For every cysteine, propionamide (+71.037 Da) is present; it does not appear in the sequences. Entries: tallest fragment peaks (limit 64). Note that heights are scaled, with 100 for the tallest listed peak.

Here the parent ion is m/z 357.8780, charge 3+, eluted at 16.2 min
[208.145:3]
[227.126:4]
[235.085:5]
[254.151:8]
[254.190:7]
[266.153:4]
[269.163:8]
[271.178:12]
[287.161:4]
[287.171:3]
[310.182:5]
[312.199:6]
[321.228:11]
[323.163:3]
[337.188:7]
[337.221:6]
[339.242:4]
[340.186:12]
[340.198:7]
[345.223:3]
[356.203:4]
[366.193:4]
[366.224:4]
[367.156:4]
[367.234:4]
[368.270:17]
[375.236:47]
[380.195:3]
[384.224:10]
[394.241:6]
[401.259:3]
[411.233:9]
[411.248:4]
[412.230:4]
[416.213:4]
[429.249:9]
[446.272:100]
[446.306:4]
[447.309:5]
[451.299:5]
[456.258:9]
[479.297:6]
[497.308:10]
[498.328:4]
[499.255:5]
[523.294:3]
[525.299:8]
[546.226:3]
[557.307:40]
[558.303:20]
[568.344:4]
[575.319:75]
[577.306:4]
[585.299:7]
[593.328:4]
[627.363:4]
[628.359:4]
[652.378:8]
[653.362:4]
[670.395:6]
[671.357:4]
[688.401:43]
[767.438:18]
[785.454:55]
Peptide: TGKPIEASIR 99%
Modifications: none; Mass error: +3.5 ppm; Share of listed intensity explained: 64%; Protein: Annexin A6 (ANXA6, P08133); Taxon: Homo sapiens; Observed mass: 1070.612 Da
Peak assignments: 446.27 y4, 575.32 y5, 785.45 y7, 375.24 y3, 688.40 y6, 557.31 y5-H2O, 767.44 y7-H2O, 271.18 y2-NH3, 340.19 PIE internal, 384.22 b4, 497.31 b5, 429.25 y4-NH3, 269.16 b3-H2O, 479.30 b5-H2O, 670.40 y6-H2O, 339.24 KPI internal, 287.17 b3

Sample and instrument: Species sampled: Homo sapiens. Sample conditions: material: cerebral cortex; clinical group: Alzheimer disease; extract: sarkosyl-insoluble fraction. enzyme=trypsin. MS instrument: timsTOF Pro.